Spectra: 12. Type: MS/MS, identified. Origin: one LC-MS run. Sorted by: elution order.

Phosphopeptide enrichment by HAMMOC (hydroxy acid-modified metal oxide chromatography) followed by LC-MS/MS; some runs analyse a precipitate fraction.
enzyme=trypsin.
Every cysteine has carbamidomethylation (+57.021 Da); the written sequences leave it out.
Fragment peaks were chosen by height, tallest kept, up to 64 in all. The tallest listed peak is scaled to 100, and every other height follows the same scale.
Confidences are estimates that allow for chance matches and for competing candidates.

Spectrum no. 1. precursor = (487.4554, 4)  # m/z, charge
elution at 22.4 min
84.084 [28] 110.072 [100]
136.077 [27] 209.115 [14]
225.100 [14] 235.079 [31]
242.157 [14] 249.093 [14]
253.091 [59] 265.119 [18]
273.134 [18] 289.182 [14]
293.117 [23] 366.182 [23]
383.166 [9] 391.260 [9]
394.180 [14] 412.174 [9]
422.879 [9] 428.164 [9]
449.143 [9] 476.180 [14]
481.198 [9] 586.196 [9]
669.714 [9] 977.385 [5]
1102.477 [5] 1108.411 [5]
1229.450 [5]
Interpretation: DHLDYHGDM(+15.99)EHYEAAK
ID confidence: very likely
Modified residues: oxidation on M9
Interpreted peaks: 289.182 y3, 253.091 b2, 366.182 b3, 481.198 b4, 1229.450 b10, 977.385 y8-NH3, 1102.477 y10-CH4SO, 235.079 b2-H2O, 225.100 a2, 110.072 immonium H, 136.077 immonium Y

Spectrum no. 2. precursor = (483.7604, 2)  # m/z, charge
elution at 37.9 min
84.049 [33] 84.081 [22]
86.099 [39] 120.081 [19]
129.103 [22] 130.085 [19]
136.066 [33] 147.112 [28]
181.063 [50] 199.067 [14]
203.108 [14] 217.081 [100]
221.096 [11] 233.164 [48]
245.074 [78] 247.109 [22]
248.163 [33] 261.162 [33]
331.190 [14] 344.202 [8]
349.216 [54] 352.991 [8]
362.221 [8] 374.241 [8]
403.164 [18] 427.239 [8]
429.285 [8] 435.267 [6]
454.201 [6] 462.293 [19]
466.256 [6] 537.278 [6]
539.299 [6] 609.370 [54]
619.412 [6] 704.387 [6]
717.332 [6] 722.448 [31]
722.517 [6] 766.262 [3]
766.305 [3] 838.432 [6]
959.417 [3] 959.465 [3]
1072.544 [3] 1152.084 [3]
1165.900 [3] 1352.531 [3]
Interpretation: DELFITTK
ID confidence: near certain
Modified residues: none
Interpreted peaks: 147.112 y1, 248.163 y2, 349.216 y3, 462.293 y4, 609.370 y5, 722.448 y6, 245.074 b2, 129.103 y1-H2O, 130.085 y1-NH3, 331.190 y3-H2O, 217.081 a2, 233.164 internal LF-CO, 261.162 internal LF, 374.241 internal LFI, 84.081 immonium K-NH3, 86.099 immonium L/I, 120.081 immonium F

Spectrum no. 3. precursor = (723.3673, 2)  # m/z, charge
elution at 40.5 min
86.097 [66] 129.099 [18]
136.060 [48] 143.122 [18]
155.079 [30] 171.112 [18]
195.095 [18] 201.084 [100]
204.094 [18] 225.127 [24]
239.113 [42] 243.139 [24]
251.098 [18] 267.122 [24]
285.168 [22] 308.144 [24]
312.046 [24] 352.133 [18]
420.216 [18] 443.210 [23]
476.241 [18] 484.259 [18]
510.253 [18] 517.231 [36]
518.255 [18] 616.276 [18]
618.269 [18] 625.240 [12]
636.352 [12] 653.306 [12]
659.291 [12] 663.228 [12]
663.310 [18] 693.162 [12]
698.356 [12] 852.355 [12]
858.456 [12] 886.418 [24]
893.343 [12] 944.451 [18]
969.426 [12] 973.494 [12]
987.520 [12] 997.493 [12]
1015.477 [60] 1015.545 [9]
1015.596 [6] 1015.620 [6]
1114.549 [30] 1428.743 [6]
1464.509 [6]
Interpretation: AVNITHSYEVIEA
ID confidence: very likely
Modified residues: none
Interpreted peaks: 171.112 b2, 636.352 b6, 1015.477 b9, 1114.549 b10, 201.084 y2-H2O, 86.097 immonium L/I

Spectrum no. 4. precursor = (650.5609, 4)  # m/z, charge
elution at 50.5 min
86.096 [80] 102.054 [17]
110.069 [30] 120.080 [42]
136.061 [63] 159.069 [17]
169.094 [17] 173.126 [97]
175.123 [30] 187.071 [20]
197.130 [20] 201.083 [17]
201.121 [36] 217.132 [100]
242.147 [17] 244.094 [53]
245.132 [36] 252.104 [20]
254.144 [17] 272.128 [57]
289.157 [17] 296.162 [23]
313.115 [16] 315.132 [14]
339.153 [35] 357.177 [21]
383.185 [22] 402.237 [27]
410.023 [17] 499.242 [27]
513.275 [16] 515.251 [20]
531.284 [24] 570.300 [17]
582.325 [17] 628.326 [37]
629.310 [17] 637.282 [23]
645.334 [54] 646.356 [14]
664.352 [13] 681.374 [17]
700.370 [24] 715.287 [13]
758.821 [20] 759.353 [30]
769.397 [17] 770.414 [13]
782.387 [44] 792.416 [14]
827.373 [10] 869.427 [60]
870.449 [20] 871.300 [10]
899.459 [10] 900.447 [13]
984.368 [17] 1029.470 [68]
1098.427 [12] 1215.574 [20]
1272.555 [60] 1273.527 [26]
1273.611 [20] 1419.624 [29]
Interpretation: SLADAGLAAEIAPFGGECSHNEINR
ID confidence: near certain
Modified residues: only the fixed ones
Interpreted peaks: 175.123 y1, 289.157 y2, 402.237 y3, 531.284 y4, 645.334 y5, 782.387 y6, 869.427 y7, 1029.470 y8, 1272.555 y11, 1419.624 y12, 758.821 y13^2, 201.121 b2, 515.251 b6, 628.326 b7, 770.414 b9, 899.459 b10, 272.128 y2-NH3, 513.275 y4-H2O, 383.185 y6-NH3^2, 254.144 b3-H2O, 681.374 b8-H2O, 173.126 a2, 169.094 internal AP, 187.071 internal AD, 217.132 internal PF-CO, 242.147 internal AGL, 244.094 internal NE, 245.132 internal PF, 315.132 internal ADAG, 357.177 internal NEI, 86.096 immonium L/I, 102.054 immonium E, 110.069 immonium H, 120.080 immonium F

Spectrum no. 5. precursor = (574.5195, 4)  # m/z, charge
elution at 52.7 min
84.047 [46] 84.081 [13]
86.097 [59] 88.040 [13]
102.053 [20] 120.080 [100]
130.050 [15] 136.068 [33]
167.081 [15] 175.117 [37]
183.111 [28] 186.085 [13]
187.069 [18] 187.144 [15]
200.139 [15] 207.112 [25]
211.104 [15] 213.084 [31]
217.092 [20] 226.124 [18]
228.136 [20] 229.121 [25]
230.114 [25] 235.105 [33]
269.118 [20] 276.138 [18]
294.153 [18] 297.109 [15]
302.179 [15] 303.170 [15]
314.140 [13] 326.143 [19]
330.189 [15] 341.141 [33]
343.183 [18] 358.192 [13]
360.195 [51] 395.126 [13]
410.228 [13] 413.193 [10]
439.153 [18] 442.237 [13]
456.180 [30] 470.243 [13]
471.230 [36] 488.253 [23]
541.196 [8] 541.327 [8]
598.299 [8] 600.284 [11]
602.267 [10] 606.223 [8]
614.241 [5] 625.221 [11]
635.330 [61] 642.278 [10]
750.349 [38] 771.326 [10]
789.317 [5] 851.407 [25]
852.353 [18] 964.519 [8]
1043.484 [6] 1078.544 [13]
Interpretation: FSLPDQDGEEVNLTDFQGQR
ID confidence: near certain
Modified residues: none
Interpreted peaks: 175.117 y1, 303.170 y2, 360.195 y3, 488.253 y4, 635.330 y5, 750.349 y6, 851.407 y7, 964.519 y8, 1078.544 y9, 235.105 b2, 343.183 y3-NH3, 470.243 y4-H2O, 471.230 y4-NH3, 217.092 b2-H2O, 330.189 b3-H2O, 207.112 a2, 186.085 internal QG, 187.069 internal GE, 200.139 internal NL-CO, 211.104 internal EV-H2O, 213.084 internal PD, 228.136 internal NL, 229.121 internal EV, 276.138 internal FQ, 314.140 internal QGQ, 341.141 internal PDQ, 413.193 internal SLPD, 84.047 immonium E-H2O, 86.097 immonium L/I, 88.040 immonium D, 102.053 immonium E, 120.080 immonium F

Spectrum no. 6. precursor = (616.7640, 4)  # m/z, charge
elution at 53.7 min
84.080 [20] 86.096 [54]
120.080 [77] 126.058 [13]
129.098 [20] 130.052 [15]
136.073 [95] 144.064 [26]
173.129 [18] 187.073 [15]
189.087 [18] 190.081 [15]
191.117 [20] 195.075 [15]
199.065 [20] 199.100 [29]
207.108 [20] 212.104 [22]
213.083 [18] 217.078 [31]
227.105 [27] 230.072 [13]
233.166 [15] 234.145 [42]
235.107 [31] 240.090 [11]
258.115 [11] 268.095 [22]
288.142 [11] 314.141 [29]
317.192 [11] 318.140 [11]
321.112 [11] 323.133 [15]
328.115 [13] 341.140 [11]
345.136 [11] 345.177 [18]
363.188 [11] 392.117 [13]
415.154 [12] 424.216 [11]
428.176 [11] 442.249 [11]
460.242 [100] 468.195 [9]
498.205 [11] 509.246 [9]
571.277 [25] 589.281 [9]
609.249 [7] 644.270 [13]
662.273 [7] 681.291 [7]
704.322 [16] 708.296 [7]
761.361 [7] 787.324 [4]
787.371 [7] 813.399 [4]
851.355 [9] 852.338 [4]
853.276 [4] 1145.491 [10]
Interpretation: DTSEQTVYAFLGDGEM(+15.99)DEPESK
ID confidence: very likely
Modified residues: oxidation on M16
Interpreted peaks: 234.145 y2, 363.188 y3, 460.242 y4, 589.281 y5, 704.322 y6, 851.355 y7, 852.338 y15^2, 217.078 b2, 662.273 b6, 761.361 b7, 345.177 y3-H2O, 571.277 y5-H2O, 199.065 b2-H2O, 415.154 b4-H2O, 644.270 b6-H2O, 189.087 a2, 187.073 internal GE, 227.105 internal EP, 235.107 internal YA, 314.141 internal PES, 345.136 internal SEQ, 392.117 internal EM(+15.99)D, 84.080 immonium K-NH3, 86.096 immonium L/I, 120.080 immonium F, 136.073 immonium Y

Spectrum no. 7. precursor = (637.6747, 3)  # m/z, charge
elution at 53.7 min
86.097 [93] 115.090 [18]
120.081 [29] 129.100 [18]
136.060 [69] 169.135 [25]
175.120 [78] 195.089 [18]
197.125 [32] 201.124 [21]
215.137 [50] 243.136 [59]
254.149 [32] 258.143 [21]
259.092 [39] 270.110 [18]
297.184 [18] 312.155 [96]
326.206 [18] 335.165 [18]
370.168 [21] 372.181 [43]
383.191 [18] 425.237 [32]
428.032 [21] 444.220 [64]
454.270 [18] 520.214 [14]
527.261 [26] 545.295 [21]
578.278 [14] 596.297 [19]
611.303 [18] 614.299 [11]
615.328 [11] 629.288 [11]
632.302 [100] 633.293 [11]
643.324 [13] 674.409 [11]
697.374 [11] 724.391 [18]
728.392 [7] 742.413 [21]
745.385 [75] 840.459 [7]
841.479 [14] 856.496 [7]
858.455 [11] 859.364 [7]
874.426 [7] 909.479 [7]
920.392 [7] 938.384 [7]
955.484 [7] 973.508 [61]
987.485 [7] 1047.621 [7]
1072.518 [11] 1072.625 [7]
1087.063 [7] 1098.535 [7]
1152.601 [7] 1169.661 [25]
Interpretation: IEELTGVPVDIISTGPDR
ID confidence: near certain
Modified residues: none
Interpreted peaks: 175.120 y1, 444.220 y4, 632.302 y6, 745.385 y7, 858.455 y8, 973.508 y9, 1169.661 y11, 243.136 b2, 372.181 b3, 643.324 b6, 742.413 b7, 370.168 y3-NH3, 527.261 y5-H2O, 614.299 y6-H2O, 728.392 y7-NH3, 840.459 y8-H2O, 841.479 y8-NH3, 955.484 y9-H2O, 1152.601 y11-NH3, 724.391 b7-H2O, 215.137 a2, 201.124 internal IS, 254.149 internal GVP, 258.143 internal TGV, 259.092 internal EE, 270.110 internal GPD, 312.155 internal PVD, 425.237 internal PVDI, 86.097 immonium L/I

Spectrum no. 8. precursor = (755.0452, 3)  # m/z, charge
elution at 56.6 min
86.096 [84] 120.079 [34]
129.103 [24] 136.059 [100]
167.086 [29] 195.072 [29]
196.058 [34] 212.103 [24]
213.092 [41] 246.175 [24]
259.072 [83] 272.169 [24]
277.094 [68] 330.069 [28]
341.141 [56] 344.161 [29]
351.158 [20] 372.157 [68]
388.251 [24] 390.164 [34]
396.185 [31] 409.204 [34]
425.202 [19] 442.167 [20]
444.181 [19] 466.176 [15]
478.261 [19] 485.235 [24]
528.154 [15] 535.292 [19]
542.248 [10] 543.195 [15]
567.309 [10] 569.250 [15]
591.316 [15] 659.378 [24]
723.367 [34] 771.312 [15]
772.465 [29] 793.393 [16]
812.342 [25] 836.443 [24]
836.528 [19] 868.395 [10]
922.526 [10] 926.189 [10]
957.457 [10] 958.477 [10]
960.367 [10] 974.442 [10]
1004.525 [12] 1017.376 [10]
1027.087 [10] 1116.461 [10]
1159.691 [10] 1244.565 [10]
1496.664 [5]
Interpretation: EM(+15.99)LIADGIDPNELLSTM(+15.99)AAVK
ID confidence: very likely
Modified residues: oxidation on M2 and oxidation on M17
Interpreted peaks: 246.175 y2, 388.251 y4, 535.292 y5, 723.367 y7, 836.443 y8, 390.164 b3, 974.442 b9, 129.103 y1-H2O, 259.072 b2-H2O, 372.157 b3-H2O, 485.235 b4-H2O, 341.141 internal PNE, 567.309 internal PNELL, 86.096 immonium L/I

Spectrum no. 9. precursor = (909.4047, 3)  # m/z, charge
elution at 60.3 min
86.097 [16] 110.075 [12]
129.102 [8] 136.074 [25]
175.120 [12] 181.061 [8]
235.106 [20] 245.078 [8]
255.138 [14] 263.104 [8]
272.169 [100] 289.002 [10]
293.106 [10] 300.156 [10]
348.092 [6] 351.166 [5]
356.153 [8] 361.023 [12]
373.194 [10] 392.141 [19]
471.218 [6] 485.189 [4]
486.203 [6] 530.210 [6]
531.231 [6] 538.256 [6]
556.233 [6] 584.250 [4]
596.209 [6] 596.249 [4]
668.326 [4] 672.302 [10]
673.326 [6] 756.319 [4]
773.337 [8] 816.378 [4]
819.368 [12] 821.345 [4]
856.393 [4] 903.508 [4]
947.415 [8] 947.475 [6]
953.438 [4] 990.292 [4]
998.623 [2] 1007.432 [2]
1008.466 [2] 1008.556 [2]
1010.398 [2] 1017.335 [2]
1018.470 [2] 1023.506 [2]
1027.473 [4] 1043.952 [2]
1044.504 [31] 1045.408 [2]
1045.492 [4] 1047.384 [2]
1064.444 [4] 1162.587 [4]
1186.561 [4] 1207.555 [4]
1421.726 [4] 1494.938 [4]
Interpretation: DEDGLAVDFEIEGEYPQFGNNDPR
ID confidence: very likely
Modified residues: none
Interpreted peaks: 175.120 y1, 272.169 y2, 672.302 y6, 819.368 y7, 947.415 y8, 1044.504 y9, 1207.555 y10, 245.078 b2, 530.210 b5, 255.138 y2-NH3, 1027.473 y9-NH3, 1186.561 b11-H2O, 235.106 internal DF-CO, 263.104 internal DF, 300.156 internal IEG, 392.141 internal DFE, 86.097 immonium L/I, 136.074 immonium Y, 1045.492 y9 iso1

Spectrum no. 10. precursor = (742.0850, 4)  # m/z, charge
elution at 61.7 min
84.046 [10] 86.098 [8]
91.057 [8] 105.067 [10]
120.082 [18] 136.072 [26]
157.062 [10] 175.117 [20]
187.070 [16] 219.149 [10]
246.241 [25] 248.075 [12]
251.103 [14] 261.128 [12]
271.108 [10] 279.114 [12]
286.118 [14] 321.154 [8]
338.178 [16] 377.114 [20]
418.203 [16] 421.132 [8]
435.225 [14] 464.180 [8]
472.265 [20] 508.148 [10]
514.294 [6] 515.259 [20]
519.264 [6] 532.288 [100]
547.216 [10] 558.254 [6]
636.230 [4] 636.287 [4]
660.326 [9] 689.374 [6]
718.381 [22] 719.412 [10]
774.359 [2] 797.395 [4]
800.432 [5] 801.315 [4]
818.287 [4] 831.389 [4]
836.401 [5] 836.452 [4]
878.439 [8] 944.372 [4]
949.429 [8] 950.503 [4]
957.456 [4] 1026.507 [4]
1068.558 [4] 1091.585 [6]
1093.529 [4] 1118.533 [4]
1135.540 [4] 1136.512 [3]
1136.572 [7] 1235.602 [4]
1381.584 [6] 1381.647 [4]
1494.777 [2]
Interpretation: SCEMQSLATDYNALFVGEACSVPPYR
ID confidence: near certain
Modified residues: only the fixed ones
Interpreted peaks: 175.117 y1, 338.178 y2, 435.225 y3, 532.288 y4, 718.381 y6, 878.439 y7, 949.429 y8, 1135.540 y10, 1381.647 y12, 1494.777 y13, 248.075 b2, 377.114 b3, 508.148 b4, 636.230 b5, 321.154 y2-NH3, 418.203 y3-NH3, 515.259 y4-NH3, 1118.533 y10-NH3, 774.359 y14-H2O^2, 831.389 y15-H2O^2, 818.287 b7-H2O, 187.070 internal GE, 261.128 internal PY, 464.180 internal DYNA, 84.046 immonium E-H2O, 86.098 immonium L/I, 120.082 immonium F

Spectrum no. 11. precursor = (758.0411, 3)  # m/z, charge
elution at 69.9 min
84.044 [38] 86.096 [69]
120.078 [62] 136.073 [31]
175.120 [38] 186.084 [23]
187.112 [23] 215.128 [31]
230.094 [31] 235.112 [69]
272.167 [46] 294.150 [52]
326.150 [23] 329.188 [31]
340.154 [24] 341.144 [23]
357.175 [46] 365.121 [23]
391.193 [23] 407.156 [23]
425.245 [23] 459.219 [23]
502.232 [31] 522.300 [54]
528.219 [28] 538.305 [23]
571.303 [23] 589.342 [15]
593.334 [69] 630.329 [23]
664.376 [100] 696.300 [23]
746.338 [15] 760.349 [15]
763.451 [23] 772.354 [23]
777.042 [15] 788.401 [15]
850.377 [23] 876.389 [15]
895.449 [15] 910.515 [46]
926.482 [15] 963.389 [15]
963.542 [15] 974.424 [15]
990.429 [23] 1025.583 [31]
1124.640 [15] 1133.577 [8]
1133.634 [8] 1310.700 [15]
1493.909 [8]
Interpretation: QDLIFGCEQGVDFVAASFIR
ID confidence: very likely
Modified residues: only the fixed ones
Interpreted peaks: 175.120 y1, 522.300 y4, 593.334 y5, 664.376 y6, 763.451 y7, 910.515 y8, 1124.640 y10, 357.175 b3, 963.389 b8, 340.154 b3-NH3, 329.188 a3, 365.121 internal FGC, 84.044 immonium E-H2O, 86.096 immonium L/I, 120.078 immonium F

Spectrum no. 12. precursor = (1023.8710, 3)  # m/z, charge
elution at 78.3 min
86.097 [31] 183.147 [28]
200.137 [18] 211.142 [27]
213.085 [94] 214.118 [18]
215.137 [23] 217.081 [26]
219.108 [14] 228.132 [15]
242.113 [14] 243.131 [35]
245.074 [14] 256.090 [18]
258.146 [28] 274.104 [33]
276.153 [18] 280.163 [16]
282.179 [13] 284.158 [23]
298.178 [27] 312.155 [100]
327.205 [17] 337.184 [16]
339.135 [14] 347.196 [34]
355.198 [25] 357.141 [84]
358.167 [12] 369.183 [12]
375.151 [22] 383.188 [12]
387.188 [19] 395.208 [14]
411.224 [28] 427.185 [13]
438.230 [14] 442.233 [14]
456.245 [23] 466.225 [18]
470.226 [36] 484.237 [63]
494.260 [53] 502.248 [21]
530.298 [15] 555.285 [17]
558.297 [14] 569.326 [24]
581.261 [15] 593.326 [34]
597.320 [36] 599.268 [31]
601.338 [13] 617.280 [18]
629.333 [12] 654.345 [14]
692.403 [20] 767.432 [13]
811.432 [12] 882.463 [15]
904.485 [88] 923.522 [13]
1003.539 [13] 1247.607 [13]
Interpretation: DTGTIEIVAPLSGEIVNIEDVPDVVFAEK
ID confidence: very likely
Modified residues: none
Interpreted peaks: 276.153 y2, 347.196 y3, 494.260 y4, 593.326 y5, 692.403 y6, 904.485 y8, 1003.539 y9, 1247.607 y11, 217.081 b2, 274.104 b3, 375.151 b4, 617.280 b6, 258.146 y2-H2O, 395.208 y7-H2O^2, 256.090 b3-H2O, 357.141 b4-H2O, 470.226 b5-H2O, 599.268 b6-H2O, 811.432 b8-H2O, 882.463 b9-H2O, 280.163 internal PLS-H2O, 282.179 internal APL, 298.178 internal PLS, 312.155 internal DVP, 327.205 internal IVN, 355.198 internal PLSG, 387.188 internal LSGE, 411.224 internal VPDV, 427.185 internal DVPD, 456.245 internal EIVN, 484.237 internal PLSGE, 558.297 internal PDVVF, 597.320 internal PLSGEI, 629.333 internal PDVVFA, 86.097 immonium L/I